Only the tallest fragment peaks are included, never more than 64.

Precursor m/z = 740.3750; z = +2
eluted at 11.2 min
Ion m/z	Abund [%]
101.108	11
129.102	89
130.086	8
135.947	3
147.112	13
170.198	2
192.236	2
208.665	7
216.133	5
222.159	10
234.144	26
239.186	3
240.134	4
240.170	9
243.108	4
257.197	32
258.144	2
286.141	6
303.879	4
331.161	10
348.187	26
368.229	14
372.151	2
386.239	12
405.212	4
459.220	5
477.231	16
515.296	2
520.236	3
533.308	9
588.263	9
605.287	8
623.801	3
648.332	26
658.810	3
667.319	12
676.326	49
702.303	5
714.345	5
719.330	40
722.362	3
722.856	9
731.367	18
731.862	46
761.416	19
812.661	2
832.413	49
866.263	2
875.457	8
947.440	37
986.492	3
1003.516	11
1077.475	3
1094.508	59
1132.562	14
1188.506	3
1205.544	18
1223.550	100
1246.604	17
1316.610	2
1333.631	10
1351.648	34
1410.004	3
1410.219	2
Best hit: KKEFDINQQ[+0.9840]NSK
Conf.: 0.99
PTMs: deamidation on Q9; Elemental formula: C63H102N18O23; Monoisotopic mass: 1478.7365 Da; Precursor error: -0.7 ppm; Matched intensity: 93%; Protein match: Myosin-6 (MYH6, P13533); Location: 1084-1095; Neutral mass: 1478.735 Da; Order taken from the database: none
Assignments: 101.108 (a1), 129.102 (y1-H2O), 130.086 (y1-NH3), 147.112 (y1), 216.133 (y2-H2O), 234.144 (y2), 239.186 (b2-H2O), 240.134 (int. KE-H2O), 240.170 (b2-NH3), 243.108 (int. NQ), 257.197 (b2), 258.144 (int. KE), 331.161 (y3-NH3), 348.187 (y3), 368.229 (b3-H2O), 372.151 (int. NQQ[+0.9840]), 386.239 (b3), 405.212 (int. KEF), 459.220 (y4-H2O), 477.231 (y4), 515.296 (b4-H2O), 520.236 (int. KEFD), 533.308 (b4), 588.263 (y5-NH3), 605.287 (y5), 623.801 (b10++), 648.332 (b5), 658.810 (b11-NH3++), 667.319 (b11++), 676.326 (y11++), 702.303 (y6-NH3), 719.330 (y6), 731.367 (precursor-H2O++), 731.862 (precursor-NH3++), 761.416 (b6), 832.413 (y7), 875.457 (b7), 947.440 (y8), 986.492 (b8-NH3), 1003.516 (b8), 1077.475 (y9-NH3), 1094.508 (y9), 1132.562 (b9), 1205.544 (y10-H2O), 1223.550 (y10), 1246.604 (b10), 1316.610 (b11-NH3), 1333.631 (b11), 1351.648 (y11)

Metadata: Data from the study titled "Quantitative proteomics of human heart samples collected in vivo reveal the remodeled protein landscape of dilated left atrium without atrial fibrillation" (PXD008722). Sample origin: Homo sapiens. The sample: material: right atrium biopsy; clinical group: mitral valve regurgitation; fraction: 1. Cleavage enzyme: trypsin. Setup: Q Exactive, HCD.